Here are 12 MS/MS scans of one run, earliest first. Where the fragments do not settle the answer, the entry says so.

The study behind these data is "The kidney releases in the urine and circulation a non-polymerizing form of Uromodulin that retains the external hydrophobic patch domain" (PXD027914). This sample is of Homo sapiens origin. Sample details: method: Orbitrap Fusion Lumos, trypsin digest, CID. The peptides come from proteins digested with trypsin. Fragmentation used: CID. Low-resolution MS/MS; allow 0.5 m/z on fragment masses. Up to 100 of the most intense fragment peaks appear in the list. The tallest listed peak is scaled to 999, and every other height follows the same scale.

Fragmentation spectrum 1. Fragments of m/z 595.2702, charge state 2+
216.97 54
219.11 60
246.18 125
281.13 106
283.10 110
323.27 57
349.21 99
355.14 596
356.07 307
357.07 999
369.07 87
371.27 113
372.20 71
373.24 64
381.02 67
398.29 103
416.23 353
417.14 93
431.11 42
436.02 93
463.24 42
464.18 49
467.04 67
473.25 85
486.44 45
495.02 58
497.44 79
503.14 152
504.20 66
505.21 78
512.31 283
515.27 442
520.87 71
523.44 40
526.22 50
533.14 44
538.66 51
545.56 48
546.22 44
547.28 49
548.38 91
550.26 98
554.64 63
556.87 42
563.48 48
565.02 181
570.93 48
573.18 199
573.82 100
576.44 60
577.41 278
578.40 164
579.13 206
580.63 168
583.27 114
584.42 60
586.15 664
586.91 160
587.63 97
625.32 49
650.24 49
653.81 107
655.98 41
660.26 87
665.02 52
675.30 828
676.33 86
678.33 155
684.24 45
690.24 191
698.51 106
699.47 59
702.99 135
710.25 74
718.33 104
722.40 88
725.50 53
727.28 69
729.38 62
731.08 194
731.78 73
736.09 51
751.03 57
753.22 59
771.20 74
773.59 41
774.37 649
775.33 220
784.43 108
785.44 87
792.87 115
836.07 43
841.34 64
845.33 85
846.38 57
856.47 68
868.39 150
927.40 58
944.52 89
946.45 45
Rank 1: AGDTAVYYCAR (near certain, 99%)
Molecular formula: C51H76N14O17S; Monoisotopic mass: 1188.5234 Da; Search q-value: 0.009
Fragment ions:
m/z 246.18: y2
m/z 349.21: y3
m/z 398.29: b5-H2O
m/z 416.23: b5
m/z 417.14: b5 isotope
m/z 512.31: y4
m/z 515.27: b6
m/z 586.15: precursor-H2O^2+
m/z 660.26: b7-H2O
m/z 675.30: y5
m/z 676.33: y5 isotope
m/z 678.33: b7
m/z 774.37: y6
m/z 775.33: y6 isotope
m/z 841.34: b8
m/z 845.33: y7
m/z 846.38: y7 isotope
m/z 944.52: b9
m/z 946.45: y8

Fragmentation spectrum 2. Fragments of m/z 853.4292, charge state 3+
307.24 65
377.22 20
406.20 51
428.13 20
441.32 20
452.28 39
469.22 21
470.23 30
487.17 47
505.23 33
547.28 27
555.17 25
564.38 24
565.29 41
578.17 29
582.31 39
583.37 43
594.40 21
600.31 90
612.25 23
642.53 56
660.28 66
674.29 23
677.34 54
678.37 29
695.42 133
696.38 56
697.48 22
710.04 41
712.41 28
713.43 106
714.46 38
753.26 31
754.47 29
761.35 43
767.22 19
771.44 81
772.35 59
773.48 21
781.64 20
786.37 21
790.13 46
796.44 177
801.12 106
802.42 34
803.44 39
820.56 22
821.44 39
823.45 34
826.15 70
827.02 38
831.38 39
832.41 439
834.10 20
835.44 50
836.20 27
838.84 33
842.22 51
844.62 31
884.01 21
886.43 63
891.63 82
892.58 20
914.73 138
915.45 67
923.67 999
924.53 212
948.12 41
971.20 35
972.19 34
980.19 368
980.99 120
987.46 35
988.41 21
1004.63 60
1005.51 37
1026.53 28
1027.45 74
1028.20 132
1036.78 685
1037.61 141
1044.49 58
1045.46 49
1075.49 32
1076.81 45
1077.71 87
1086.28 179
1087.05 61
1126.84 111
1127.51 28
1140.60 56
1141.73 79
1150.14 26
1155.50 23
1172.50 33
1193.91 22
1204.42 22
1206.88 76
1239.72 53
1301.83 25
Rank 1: ATSQVLLPSKDVM(ox)QGTDEHVVC(cam)K (near certain, 99%)
Molecular formula: C107H180N30O38S2; Monoisotopic mass: 2557.2516 Da; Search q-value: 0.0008; Peptide ends: one end was not made by the enzyme
Fragment ions:
m/z 307.24: y2
m/z 406.20: y3
m/z 505.23: y4
m/z 600.31: b6
m/z 695.42: b7-H2O
m/z 713.43: b7
m/z 714.46: b7 isotope
m/z 771.44: y6
m/z 796.44: y21^3+
m/z 886.43: y7
m/z 914.73: y16-H2O^2+ or y16-NH3^2+
m/z 923.67: y16^2+
m/z 980.19: y17^2+
m/z 987.46: y8
m/z 988.41: y8 isotope
m/z 1036.78: y18^2+
m/z 1044.49: y9
m/z 1045.46: y9 isotope
m/z 1086.28: y19^2+
m/z 1126.84: b21^2+
m/z 1140.60: b11
m/z 1172.50: y10
m/z 1239.72: b12

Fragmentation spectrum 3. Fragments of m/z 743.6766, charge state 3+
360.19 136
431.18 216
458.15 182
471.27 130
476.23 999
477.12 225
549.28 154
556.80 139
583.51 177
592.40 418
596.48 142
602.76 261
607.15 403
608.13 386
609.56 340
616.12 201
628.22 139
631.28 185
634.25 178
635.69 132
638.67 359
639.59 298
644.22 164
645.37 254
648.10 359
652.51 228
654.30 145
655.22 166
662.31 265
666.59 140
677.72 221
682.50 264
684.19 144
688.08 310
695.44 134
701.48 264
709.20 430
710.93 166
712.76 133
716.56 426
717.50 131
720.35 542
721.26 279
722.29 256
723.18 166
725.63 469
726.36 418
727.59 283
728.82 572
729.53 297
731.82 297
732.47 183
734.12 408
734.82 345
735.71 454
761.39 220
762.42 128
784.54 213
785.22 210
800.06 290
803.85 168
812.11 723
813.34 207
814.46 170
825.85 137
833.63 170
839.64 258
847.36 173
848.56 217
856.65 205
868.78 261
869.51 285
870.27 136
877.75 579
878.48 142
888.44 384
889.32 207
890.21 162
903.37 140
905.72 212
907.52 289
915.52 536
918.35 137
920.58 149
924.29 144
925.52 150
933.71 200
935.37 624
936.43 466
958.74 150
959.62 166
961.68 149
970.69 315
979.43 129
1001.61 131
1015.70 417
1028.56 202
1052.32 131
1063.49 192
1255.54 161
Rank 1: YRGTAGNALM(ox)DGASQLMGEN(deam)R (toss-up, 60%)
Fragment ions:
m/z 360.19: b3-NH3
m/z 458.15: y4-H2O
m/z 476.23: y4
m/z 477.12: y4 isotope
m/z 549.28: b5
m/z 607.15: y5
m/z 648.10: b13^2+
m/z 720.35: y6 or b7
m/z 812.11: b16^2+
m/z 877.75: b17^2+
m/z 935.37: y8
m/z 936.43: y8 isotope
m/z 970.69: b19^2+
m/z 1063.49: y10

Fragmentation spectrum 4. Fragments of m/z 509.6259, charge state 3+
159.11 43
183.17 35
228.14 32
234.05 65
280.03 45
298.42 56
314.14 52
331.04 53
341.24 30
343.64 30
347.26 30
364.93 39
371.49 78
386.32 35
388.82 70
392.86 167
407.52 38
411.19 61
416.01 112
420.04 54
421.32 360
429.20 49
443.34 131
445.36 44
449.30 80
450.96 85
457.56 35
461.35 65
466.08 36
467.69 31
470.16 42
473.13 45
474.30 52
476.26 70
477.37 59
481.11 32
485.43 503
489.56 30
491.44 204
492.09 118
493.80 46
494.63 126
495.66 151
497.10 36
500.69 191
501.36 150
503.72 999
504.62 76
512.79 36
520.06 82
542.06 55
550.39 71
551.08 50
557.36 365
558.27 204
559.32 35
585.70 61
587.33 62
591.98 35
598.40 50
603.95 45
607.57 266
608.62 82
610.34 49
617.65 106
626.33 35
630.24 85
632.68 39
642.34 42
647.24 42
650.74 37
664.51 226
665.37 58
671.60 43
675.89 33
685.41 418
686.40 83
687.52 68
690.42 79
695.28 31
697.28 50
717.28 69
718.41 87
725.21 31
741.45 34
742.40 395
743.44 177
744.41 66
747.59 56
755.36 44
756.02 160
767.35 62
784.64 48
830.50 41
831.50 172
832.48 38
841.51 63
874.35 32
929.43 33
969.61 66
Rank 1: KELEEIVQPIISK selected as M+1 (very likely, 85%)
Molecular formula: C69H120N16O22; Monoisotopic mass: 1524.8763 Da
Fragment ions:
m/z 234.05: y2
m/z 347.26: y3
m/z 392.86: y7^2+
m/z 421.32: b7^2+
m/z 443.34: y4-NH3
m/z 449.30: y8^2+
m/z 485.43: b8^2+
m/z 503.72: precursor-H2O^3+
m/z 557.36: y5
m/z 685.41: y6
m/z 686.40: y6 isotope
m/z 742.40: b6
m/z 743.44: b6 isotope
m/z 784.64: y7
m/z 841.51: b7
m/z 969.61: b8

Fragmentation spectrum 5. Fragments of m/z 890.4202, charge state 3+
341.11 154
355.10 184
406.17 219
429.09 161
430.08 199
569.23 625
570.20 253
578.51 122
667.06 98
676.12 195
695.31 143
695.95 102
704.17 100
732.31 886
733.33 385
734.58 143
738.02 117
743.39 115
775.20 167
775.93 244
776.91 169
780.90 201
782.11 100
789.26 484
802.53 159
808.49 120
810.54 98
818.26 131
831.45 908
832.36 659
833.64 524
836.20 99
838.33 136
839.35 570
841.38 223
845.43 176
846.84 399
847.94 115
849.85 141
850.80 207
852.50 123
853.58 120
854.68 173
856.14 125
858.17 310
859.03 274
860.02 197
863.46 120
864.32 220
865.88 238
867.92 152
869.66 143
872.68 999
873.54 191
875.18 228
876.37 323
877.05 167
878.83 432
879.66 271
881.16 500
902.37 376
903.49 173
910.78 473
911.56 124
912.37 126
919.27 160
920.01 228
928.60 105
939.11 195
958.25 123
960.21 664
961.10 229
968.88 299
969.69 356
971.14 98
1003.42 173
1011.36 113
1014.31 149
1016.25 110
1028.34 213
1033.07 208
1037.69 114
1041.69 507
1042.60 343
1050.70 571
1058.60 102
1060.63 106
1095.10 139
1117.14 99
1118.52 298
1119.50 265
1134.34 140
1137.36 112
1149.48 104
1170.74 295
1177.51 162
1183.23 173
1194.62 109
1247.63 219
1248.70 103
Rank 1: NTLYLQM(ox)N(deam)SLRAEDTAVYYC(cam)AR (toss-up, 50%); or NTLYLQ(deam)M(ox)NSLRAEDTAVYYC(cam)AR (long shot, 15%); or NTLYLQM(ox)NSLRAEDTAVYYC(cam)AR selected as M+1 (long shot, 10%); or N(deam)TLYLQM(ox)NSLRAEDTAVYYC(cam)AR (long shot, 5%)
Fragment ions, taking the likeliest candidate:
m/z 406.17: y3
m/z 569.23: y4
m/z 570.20: y4 isotope
m/z 732.31: y5
m/z 738.02: y12^2+
m/z 831.45: y6
m/z 833.64: b14^2+
m/z 902.37: y7
m/z 903.49: y7 isotope
m/z 920.01: b16^2+
m/z 968.88: y16^2+
m/z 969.69: b17^2+
m/z 1003.42: y8
m/z 1033.07: y17^2+
m/z 1118.52: y9
m/z 1119.50: y9 isotope
m/z 1177.51: b10-H2O

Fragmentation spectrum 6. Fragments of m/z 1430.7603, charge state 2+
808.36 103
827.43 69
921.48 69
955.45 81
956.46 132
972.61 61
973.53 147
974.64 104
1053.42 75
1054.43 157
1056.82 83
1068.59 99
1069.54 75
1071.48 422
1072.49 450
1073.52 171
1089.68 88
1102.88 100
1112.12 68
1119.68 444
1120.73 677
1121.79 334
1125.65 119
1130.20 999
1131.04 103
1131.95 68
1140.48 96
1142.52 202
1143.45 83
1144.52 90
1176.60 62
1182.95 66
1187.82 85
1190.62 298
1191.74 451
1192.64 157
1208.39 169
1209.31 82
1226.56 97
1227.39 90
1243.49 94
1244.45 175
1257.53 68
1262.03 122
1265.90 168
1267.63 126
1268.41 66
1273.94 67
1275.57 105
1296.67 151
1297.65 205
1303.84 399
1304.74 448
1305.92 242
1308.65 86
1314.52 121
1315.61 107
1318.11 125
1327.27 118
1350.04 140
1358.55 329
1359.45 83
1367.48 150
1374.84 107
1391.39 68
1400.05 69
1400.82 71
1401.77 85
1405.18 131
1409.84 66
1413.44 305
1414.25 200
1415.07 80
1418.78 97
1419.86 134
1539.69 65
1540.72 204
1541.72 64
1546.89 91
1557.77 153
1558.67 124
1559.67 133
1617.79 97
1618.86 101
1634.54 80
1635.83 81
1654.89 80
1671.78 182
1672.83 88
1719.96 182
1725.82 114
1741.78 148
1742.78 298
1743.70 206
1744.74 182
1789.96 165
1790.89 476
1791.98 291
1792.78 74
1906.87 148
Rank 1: NLFLN(deam)HSEN(deam)ATAKDIAPTLTLYVGKK (toss-up, 45%); or N(deam)LFLNHSEN(deam)ATAKDIAPTLTLYVGKK (long shot, 35%)
Fragment ions, taking the likeliest candidate:
m/z 808.36: y7
m/z 827.43: b7
m/z 921.48: y8
m/z 956.46: b8
m/z 1053.42: b9-H2O
m/z 1054.43: b9-NH3
m/z 1071.48: b9
m/z 1119.68: y10
m/z 1120.73: y21-H2O^2+
m/z 1142.52: b10
m/z 1143.45: b10 isotope
m/z 1190.62: y11
m/z 1226.56: b11-NH3
m/z 1227.39: b11-NH3 isotope
m/z 1243.49: b11
m/z 1296.67: b12-H2O
m/z 1297.65: b12-NH3
m/z 1303.84: y12
m/z 1314.52: b12
m/z 1315.61: b12 isotope
m/z 1400.82: y13-H2O
m/z 1401.77: y13-NH3
m/z 1418.78: y13
m/z 1539.69: b14-H2O
m/z 1540.72: b14-NH3
m/z 1541.72: b14-NH3 isotope
m/z 1546.89: y14
m/z 1557.77: b14
m/z 1558.67: b14 isotope
m/z 1741.78: b16
m/z 1789.96: y17

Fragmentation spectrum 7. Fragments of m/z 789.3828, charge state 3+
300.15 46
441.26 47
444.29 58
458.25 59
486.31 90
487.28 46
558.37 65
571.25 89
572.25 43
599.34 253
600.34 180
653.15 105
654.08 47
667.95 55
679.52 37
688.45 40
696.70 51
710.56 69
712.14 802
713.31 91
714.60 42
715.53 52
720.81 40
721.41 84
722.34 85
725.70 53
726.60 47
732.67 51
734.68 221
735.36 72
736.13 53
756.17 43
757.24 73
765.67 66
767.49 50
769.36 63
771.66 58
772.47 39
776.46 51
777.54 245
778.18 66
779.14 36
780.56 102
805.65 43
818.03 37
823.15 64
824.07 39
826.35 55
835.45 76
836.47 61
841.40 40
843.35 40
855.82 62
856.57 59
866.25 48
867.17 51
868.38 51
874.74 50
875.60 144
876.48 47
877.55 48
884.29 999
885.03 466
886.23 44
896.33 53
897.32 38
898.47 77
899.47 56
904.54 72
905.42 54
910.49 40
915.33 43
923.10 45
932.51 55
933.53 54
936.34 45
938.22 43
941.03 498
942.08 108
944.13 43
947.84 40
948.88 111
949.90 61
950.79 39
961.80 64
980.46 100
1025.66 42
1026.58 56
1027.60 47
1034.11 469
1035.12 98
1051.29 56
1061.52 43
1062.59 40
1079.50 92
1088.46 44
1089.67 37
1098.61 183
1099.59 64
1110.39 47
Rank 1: GLEWIGEIYHSGSTN(deam)YNPSLK (toss-up, 50%); or GLEWIGEIYHSGSTNYN(deam)PSLK (long shot, 15%)
Fragment ions, taking the likeliest candidate:
m/z 300.15: b3
m/z 444.29: y4
m/z 486.31: b4
m/z 558.37: y5
m/z 571.25: y15^3+ or a5
m/z 599.34: b5
m/z 653.15: y12^2+
m/z 721.41: y6
m/z 734.68: y13^2+
m/z 875.60: y16-H2O^2+
m/z 884.29: y16^2+
m/z 898.47: b8
m/z 899.47: b8 isotope
m/z 941.03: y17^2+
m/z 1034.11: y18^2+
m/z 1061.52: b9
m/z 1098.61: y19^2+

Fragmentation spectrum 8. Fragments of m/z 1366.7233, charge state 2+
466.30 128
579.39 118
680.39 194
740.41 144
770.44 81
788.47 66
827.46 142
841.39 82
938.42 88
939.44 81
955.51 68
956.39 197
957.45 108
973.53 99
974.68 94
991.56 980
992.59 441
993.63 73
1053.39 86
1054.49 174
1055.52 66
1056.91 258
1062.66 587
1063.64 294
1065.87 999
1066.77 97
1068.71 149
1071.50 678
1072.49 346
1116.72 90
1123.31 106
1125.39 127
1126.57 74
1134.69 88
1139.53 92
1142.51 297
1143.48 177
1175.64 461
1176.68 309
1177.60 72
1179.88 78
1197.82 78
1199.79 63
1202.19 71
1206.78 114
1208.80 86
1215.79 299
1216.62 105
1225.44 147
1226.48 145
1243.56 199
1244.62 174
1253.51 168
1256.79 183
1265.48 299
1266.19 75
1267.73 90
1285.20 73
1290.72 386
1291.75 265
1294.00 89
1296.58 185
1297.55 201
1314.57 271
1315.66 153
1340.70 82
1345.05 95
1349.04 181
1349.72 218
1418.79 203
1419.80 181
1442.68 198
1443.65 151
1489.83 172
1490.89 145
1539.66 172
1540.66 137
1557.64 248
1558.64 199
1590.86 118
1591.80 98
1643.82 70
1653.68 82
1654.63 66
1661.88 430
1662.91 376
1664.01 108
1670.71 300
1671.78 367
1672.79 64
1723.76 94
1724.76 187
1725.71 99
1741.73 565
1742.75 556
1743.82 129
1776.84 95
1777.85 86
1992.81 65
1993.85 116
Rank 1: NLFLN(deam)HSEN(deam)ATAKDIAPTLTLYVGK (very likely, 90%)
Molecular formula: C123H194N30O40; Monoisotopic mass: 2731.4069 Da
Fragment ions:
m/z 466.30: y4
m/z 579.39: y5
m/z 680.39: y6
m/z 740.41: b6
m/z 827.46: b7
m/z 938.42: b8-H2O
m/z 956.39: b8
m/z 957.45: b8 isotope
m/z 973.53: y9-H2O
m/z 991.56: y9
m/z 992.59: y9 isotope
m/z 1053.39: b9-H2O
m/z 1054.49: b9-NH3
m/z 1055.52: b9-NH3 isotope
m/z 1062.66: y10
m/z 1063.64: y10 isotope
m/z 1065.87: y20^2+
m/z 1071.50: b9
m/z 1072.49: b9 isotope
m/z 1123.31: y21^2+
m/z 1125.39: b10-NH3
m/z 1126.57: b10-NH3 isotope
m/z 1142.51: b10
m/z 1143.48: b10 isotope
m/z 1175.64: y11
m/z 1176.68: y11 isotope
m/z 1179.88: y22^2+
m/z 1225.44: b11-H2O
m/z 1243.56: b11
m/z 1244.62: b11 isotope
m/z 1290.72: y12
m/z 1291.75: y12 isotope
m/z 1296.58: b12-H2O
m/z 1297.55: b12-NH3
m/z 1314.57: b12
m/z 1315.66: b12 isotope
m/z 1418.79: y13
m/z 1419.80: y13 isotope
m/z 1442.68: b13
m/z 1443.65: b13 isotope
m/z 1489.83: y14
m/z 1490.89: y14 isotope
m/z 1539.66: b14-H2O
m/z 1557.64: b14
m/z 1558.64: b14 isotope
m/z 1590.86: y15
m/z 1591.80: y15 isotope
m/z 1643.82: y16-H2O
m/z 1653.68: b15-NH3
m/z 1654.63: b15-NH3 isotope
m/z 1661.88: y16
m/z 1662.91: y16 isotope
m/z 1670.71: b15
m/z 1671.78: b15 isotope
m/z 1723.76: b16-H2O
m/z 1724.76: b16-NH3
m/z 1725.71: b16-NH3 isotope
m/z 1741.73: b16
m/z 1742.75: b16 isotope
m/z 1776.84: y17
m/z 1777.85: y17 isotope

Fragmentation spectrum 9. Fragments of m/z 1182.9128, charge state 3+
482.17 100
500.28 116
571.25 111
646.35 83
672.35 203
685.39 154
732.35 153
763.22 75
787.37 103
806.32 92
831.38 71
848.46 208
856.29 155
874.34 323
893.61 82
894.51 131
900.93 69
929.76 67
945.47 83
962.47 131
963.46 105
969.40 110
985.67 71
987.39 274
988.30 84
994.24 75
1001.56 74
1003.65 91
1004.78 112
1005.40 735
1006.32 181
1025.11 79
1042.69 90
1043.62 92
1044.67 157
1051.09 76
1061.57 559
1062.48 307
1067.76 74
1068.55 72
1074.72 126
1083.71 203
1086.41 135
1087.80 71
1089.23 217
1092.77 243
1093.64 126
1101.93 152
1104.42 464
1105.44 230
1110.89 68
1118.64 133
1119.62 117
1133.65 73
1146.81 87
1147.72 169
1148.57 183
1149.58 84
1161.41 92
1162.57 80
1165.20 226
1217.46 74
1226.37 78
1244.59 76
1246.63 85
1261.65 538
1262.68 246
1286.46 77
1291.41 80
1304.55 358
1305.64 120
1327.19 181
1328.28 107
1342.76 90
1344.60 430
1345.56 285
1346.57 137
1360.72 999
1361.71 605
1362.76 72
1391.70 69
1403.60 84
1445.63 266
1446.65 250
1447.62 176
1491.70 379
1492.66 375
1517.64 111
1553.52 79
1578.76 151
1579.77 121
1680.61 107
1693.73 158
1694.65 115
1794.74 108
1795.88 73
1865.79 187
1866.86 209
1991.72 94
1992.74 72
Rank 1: ITINPDTSKNQFSLQLNSVTPEDTAVYYC(cam)AR selected as M+1 (toss-up, 45%); or ITINPDTSKNQFSLQLN(deam)SVTPEDTAVYYC(cam)AR (long shot, 15%); or ITIN(deam)PDTSKNQFSLQLNSVTPEDTAVYYC(cam)AR (long shot, 15%)
Fragment ions, taking the likeliest candidate:
m/z 732.35: y5
m/z 831.38: y6
m/z 900.93: b16^2+
m/z 929.76: y16^2+
m/z 994.24: y17^2+
m/z 1001.56: b18^2+
m/z 1003.65: y8
m/z 1092.77: b20-H2O^2+
m/z 1101.93: b20^2+
m/z 1118.64: y9
m/z 1119.62: y9 isotope
m/z 1342.76: b12-NH3
m/z 1344.60: y11
m/z 1345.56: y11 isotope
m/z 1445.63: y12

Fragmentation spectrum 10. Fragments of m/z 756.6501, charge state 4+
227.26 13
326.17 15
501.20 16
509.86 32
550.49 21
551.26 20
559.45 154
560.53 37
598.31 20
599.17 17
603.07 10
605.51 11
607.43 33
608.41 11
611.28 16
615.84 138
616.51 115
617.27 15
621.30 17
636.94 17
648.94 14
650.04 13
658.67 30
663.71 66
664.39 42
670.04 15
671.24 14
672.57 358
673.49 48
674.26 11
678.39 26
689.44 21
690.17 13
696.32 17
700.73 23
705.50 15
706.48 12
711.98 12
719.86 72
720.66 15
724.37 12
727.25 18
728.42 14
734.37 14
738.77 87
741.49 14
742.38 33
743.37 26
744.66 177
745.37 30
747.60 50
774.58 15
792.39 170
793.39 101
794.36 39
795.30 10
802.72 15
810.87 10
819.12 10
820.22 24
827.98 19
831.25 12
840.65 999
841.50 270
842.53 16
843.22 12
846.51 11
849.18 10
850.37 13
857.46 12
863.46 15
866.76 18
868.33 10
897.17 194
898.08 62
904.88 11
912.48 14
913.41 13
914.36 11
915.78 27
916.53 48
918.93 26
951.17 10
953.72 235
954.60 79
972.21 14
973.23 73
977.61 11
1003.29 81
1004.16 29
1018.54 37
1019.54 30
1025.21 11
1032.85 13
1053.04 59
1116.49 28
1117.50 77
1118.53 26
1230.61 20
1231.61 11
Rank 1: HIADLAGNPDLILPVPAFN(deam)VINGGSHAGNK selected as M+1 (toss-up, 55%); or HIADLAGNPDLILPVPAFNVIN(deam)GGSHAGNK selected as M+1 (long shot, 30%)
Fragment ions, taking the likeliest candidate:
m/z 559.45: b11^2+
m/z 615.84: b12^2+
m/z 672.57: b13^2+
m/z 678.39: b7
m/z 738.77: y22-H2O^3+ or y22-NH3^3+
m/z 742.38: y15^2+
m/z 744.66: y22^3+
m/z 792.39: b8
m/z 793.39: b8 isotope
m/z 840.65: y17^2+
m/z 897.17: y18^2+
m/z 953.72: y19^2+
m/z 1117.50: b11
m/z 1118.53: b11 isotope

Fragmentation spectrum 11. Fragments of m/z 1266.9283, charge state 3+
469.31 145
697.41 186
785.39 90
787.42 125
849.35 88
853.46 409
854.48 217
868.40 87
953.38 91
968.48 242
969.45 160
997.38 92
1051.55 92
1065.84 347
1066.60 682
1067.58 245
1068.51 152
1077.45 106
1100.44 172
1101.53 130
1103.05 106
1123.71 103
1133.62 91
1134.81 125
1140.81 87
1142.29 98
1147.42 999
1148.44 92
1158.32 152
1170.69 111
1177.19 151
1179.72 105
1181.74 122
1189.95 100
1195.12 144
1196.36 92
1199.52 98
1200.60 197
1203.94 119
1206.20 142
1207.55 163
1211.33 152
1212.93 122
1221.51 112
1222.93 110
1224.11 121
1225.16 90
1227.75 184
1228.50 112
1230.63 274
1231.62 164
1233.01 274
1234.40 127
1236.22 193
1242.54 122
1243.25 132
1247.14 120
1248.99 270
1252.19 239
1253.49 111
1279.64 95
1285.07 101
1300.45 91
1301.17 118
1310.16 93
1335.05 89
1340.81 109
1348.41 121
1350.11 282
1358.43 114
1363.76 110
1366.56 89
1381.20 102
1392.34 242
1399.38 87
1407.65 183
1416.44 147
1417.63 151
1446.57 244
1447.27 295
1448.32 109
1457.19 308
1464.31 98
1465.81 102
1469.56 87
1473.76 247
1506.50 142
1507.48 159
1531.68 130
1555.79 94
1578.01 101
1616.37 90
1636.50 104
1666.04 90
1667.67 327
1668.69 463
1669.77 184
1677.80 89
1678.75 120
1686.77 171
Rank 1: TPEVTC(cam)VVVDVSHEDPEVQFN(deam)WYVDGVEVHNAK (likely, 70%); or TPEVTC(cam)VVVDVSHEDPEVQ(deam)FNWYVDGVEVHNAK (long shot, 15%)
Fragment ions, taking the likeliest candidate:
m/z 469.31: y4
m/z 697.41: y6
m/z 787.42: b7
m/z 853.46: y8
m/z 854.48: y8 isotope
m/z 868.40: b8-H2O
m/z 953.38: y16^2+
m/z 968.48: y9
m/z 969.45: y9 isotope
m/z 1066.60: y18^2+
m/z 1067.58: y10
m/z 1068.51: y10 isotope
m/z 1134.81: b20^2+
m/z 1199.52: b11
m/z 1230.63: y11
m/z 1231.62: y11 isotope
m/z 1285.07: b22^2+
m/z 1350.11: y23^2+
m/z 1366.56: b23^2+
m/z 1416.44: b24^2+
m/z 1457.19: y25^2+
m/z 1473.76: b25^2+
m/z 1531.68: y13
m/z 1616.37: b28^2+
m/z 1636.50: y28^2+
m/z 1666.04: b29^2+
m/z 1667.67: b15
m/z 1678.75: y14
m/z 1686.77: y29^2+

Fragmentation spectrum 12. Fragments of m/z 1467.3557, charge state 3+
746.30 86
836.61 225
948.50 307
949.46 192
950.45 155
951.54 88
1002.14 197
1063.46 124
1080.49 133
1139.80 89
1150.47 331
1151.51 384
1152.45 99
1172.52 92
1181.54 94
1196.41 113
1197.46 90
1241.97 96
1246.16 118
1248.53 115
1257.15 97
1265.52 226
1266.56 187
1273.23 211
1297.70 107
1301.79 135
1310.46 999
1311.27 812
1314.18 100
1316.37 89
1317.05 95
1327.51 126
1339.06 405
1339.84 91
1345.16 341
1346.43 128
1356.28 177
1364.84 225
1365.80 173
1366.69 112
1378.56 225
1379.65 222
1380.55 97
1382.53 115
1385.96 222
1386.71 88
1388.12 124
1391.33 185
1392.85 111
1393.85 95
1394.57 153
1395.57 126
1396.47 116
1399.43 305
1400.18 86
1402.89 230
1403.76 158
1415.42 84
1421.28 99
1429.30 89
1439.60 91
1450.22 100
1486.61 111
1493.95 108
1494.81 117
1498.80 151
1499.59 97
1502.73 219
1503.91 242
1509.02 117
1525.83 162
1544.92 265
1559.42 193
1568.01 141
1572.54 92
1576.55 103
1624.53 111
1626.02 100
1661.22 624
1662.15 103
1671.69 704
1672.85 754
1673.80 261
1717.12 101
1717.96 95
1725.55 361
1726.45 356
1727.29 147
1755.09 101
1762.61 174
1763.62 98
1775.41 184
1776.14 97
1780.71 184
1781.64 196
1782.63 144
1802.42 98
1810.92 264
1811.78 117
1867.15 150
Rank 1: GFYPSDIAVEWESNGQPEN(deam)NYKTTPPVLDSDGSFFLYSK (long shot, 10%); or GFYPSDIAVEWESN(deam)GQPENNYKTTPPVLDSDGSFFLYSK (long shot, 10%); or GFYPSDIAVEWESNGQPENN(deam)YKTTPPVLDSDGSFFLYSK (long shot, 5%)
Fragment ions, taking the likeliest candidate:
m/z 948.50: y8
m/z 949.46: y8 isotope
m/z 1063.46: y9
m/z 1150.47: y10
m/z 1248.53: y11-NH3 or b11-NH3
m/z 1265.52: y11 or b11
m/z 1310.46: y23^2+
m/z 1345.16: y36^3+
m/z 1378.56: y12
m/z 1379.65: y12 isotope
m/z 1394.57: b12
m/z 1395.57: b12 isotope
m/z 1399.43: y37^3+
m/z 1503.91: y27^2+
m/z 1661.22: y29^2+
m/z 1671.69: y15
m/z 1672.85: y15 isotope
m/z 1725.55: y30^2+
m/z 1775.41: y31^2+
m/z 1780.71: b16
m/z 1781.64: b16 isotope
m/z 1810.92: y32^2+